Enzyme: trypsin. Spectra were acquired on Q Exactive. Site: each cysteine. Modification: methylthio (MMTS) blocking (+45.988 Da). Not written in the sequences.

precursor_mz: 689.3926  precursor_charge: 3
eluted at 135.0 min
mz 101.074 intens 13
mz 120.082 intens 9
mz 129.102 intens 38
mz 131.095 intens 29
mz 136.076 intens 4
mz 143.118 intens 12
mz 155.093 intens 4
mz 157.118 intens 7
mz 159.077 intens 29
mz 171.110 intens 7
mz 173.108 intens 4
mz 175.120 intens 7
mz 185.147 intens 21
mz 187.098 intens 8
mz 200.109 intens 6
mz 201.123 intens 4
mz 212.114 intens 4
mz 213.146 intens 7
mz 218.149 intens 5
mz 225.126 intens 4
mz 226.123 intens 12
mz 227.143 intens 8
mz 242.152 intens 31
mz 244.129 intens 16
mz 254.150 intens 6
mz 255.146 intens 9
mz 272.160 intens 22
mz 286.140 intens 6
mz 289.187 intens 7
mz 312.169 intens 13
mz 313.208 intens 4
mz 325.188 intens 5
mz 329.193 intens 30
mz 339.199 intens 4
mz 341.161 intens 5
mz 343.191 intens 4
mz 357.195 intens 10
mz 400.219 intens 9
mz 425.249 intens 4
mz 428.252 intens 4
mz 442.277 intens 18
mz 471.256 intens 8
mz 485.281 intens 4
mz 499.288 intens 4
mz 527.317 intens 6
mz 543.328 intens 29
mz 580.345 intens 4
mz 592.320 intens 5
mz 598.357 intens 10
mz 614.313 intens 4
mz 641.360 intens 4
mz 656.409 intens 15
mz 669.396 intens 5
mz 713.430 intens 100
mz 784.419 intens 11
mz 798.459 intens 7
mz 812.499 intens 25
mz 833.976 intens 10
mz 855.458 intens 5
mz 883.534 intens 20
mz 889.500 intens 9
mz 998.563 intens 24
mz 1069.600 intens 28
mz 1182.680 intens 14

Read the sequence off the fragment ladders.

Neutral mass 2065.156 Da (precursor m/z 689.3926, 3+).

Reading from the C-terminal end, the y series starts at water plus a proton (19.018):
y1 175.120: +156.102 = R
y3 329.193: +154.073 = a gap (could be G + P, in either order)
y4 442.277: +113.084 = L/I
y5 543.328: +101.051 = T
y6 656.409: +113.081 = L/I
y7 713.430: +57.021 = G
y8 812.499: +99.069 = V
y9 883.534: +71.035 = A
y10 998.563: +115.029 = D
y11 1069.600: +71.037 = A
y12 1182.680: +113.080 = L/I
Remaining mass between the last y ion and MH+: 883.48 = a stretch that the mass alone does not identify

b ladder, starting at 1.007 for a proton, read from the N-terminus:
b2 159.077: +158.070 = a gap (could be A + S, or G + T, in either order)
b3 272.160: +113.083 = L/I
b4 400.219: +128.059 = Q
b5 471.256: +71.037 = A
b7 641.360: +170.104 = a gap (could be A + V, or G + L/I, in either order)

Given the precursor mass, the b ion at 641.360 and the y ion at 1182.680 break bonds that are 243.13 apart: a gap (could be D + K, or R + S, in either order)

What the steps support is {158.070}LQA{170.104}{243.13}LADAVGLTL{154.073}R; they leave the rest open. L stands for leucine or isoleucine, which have the same mass.

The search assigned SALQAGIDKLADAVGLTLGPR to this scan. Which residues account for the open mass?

Gap 158.070 -> SA (158.069)
Gap 170.104 -> GI (170.106)
Gap 243.13 -> DK (243.122)
Gap 154.073 -> GP (154.074)
Peptide mass: 2065.153 Da (calculated).

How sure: almost certain, 99%
Annotated peaks: {"175.120": "y1", "329.193": "y3", "442.277": "y4", "543.328": "y5", "656.409": "y6", "713.430": "y7", "812.499": "y8", "883.534": "y9", "998.563": "y10", "1069.600": "y11", "1182.680": "y12", "798.459": "y16++", "833.976": "y17++", "159.077": "b2", "272.160": "b3", "400.219": "b4", "471.256": "b5", "641.360": "b7", "499.288": "b10++", "592.320": "b12++", "255.146": "y2-NH3", "312.169": "y3-NH3", "425.249": "y4-NH3", "254.150": "b3-H2O", "242.152": "internal LQ", "244.129": "internal DK", "286.140": "internal GID", "428.252": "internal DKLA"}